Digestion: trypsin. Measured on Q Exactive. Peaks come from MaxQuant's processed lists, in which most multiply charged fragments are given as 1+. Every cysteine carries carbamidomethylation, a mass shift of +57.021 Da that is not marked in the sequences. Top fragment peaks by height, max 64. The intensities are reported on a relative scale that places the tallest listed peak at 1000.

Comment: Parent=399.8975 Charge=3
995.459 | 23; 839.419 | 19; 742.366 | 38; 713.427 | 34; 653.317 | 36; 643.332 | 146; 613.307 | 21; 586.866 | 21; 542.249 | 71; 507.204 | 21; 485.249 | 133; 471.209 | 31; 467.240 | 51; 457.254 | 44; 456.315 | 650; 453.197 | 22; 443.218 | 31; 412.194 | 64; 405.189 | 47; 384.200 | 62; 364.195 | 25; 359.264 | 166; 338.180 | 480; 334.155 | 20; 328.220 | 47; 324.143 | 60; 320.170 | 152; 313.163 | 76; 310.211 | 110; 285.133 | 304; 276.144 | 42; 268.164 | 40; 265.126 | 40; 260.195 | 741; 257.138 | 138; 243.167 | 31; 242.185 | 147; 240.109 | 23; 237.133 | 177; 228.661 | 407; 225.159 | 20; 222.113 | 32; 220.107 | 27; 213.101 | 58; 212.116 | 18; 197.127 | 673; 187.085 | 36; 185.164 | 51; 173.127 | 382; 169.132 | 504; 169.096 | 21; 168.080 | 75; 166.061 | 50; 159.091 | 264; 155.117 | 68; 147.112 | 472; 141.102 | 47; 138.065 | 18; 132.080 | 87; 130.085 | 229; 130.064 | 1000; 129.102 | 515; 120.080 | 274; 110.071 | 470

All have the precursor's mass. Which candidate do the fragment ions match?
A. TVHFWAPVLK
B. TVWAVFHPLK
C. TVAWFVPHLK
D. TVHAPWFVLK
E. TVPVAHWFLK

A.

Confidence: 0.99
Fragment annotation: [(110.071, "immonium H"), (120.080, "immonium F"), (129.102, "y1-H2O"), (130.085, "y1-NH3"), (141.102, "int(AP-CO)"), (147.112, "y1"), (159.091, "immonium W"), (169.096, "int(AP)"), (169.132, "int(PV-CO)"), (173.127, "a2"), (197.127, "int(PV)"), (228.661, "y4²⁺"), (237.133, "int(VH)"), (242.185, "y2-H2O"), (243.167, "y2-NH3"), (257.138, "int(HF-CO)"), (260.195, "y2"), (268.164, "int(APV)"), (285.133, "int(HF)"), (310.211, "int(PVL)"), (320.170, "b3-H2O"), (334.155, "int(FW)"), (338.180, "b3"), (359.264, "y3"), (384.200, "int(VHF)"), (405.189, "int(FWA)"), (456.315, "y4"), (457.254, "a4"), (467.240, "b4-H2O"), (471.209, "int(HFW)"), (485.249, "b4"), (542.249, "int(HFWA)"), (653.317, "b5-H2O"), (713.427, "y6"), (742.366, "b6"), (839.419, "b7")]